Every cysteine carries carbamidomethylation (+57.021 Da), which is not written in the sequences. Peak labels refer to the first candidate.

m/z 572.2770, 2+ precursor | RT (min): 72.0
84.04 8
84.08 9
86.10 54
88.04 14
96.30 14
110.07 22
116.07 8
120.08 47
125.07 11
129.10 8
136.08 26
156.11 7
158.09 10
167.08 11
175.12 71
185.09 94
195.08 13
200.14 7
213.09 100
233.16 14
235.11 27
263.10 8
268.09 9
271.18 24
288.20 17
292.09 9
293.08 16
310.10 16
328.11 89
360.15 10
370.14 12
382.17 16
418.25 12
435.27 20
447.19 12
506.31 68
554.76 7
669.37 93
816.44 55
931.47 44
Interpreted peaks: [(175.12, "y1 +R"), (288.20, "y2 +I"), (435.27, "y3 +F"), (506.31, "y4 +A"), (669.37, "y5 +Y"), (816.44, "y6 +F"), (931.47, "y7 +D"), (213.09, "b2 +DP"), (328.11, "b3 +D"), (158.09, "y1-NH3"), (271.18, "y2-NH3"), (418.25, "y3-NH3"), (195.08, "b2-H2O"), (310.10, "b3-H2O"), (88.04, "a1"), (185.09, "a2"), (235.11, "YA internal"), (263.10, "DF internal"), (360.15, "PDF internal"), (382.17, "FYA internal"), (86.10, "immonium L/I"), (120.08, "immonium F"), (136.08, "immonium Y")]
Proposed peptides:
#1 DPDFYAFIR, probability 0.99
PTMs: none | Chemical formula: C55H74N12O15 | Precursor mass error: -0.2 ppm | Explained intensity: 83% | Source protein: Modulator of FtsH protease HflC (hflC, P0ABC5) | Precursor neutral mass: 1142.539 Da | Order taken from the database: D1-P2

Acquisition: The sample is from Escherichia coli. The digestion used trypsin. MS/MS on Q Exactive, fragmentation by HCD.